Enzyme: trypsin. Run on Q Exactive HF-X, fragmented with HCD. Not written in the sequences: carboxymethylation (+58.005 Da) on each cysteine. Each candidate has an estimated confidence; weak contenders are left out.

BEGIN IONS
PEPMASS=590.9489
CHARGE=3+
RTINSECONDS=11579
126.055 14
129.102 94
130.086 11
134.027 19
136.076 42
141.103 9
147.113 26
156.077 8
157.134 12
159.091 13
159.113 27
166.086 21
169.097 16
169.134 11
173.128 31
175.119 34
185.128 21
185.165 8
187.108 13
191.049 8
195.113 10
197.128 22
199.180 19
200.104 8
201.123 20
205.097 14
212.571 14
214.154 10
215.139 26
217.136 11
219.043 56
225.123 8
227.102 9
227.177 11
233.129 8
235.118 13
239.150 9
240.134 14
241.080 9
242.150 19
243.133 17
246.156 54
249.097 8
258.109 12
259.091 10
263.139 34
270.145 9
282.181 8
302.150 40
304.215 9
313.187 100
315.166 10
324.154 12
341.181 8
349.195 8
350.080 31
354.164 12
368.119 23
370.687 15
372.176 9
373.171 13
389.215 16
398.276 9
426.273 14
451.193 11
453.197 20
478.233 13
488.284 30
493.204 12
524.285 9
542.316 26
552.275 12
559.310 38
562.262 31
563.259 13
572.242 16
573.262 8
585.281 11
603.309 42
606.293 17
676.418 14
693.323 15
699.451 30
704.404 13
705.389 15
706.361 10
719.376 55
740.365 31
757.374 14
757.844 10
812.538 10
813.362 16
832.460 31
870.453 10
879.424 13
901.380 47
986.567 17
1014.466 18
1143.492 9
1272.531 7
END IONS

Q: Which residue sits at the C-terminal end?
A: Arginine (R).

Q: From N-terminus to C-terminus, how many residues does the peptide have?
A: Number of residues: 14.

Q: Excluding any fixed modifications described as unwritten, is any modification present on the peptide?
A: Nope.

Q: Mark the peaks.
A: 175.119: y1 | 239.150: b2-H2O | 240.134: b2-NH3 | 246.156: y2 | 354.164: ELE-H2O internal | 370.687: y6 2+ | 372.176: ELE internal | 451.193: y7 2+ | 488.284: y4 | 563.259: y9-H2O 2+ | 585.281: p-NH3 3+ | 603.309: y5 | 693.323: y11 2+ | 740.365: y6 | 757.374: b6 | 757.844: y12 2+ | 813.362: y13-NH3 2+ | 870.453: b7 | 901.380: y7 | 1014.466: y8 | 1143.492: y9 | 1272.531: y10

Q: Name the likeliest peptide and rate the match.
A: KQELEEICHDLEAR
P(correct): 99%
Could also be: n/a
Probable co-eluting peptide: CGMILQEAMK (2+), giving 147.113: y1 | 219.043: b2 | 478.233: y4 | 606.293: y5 | 719.376: y6 | 832.460: y7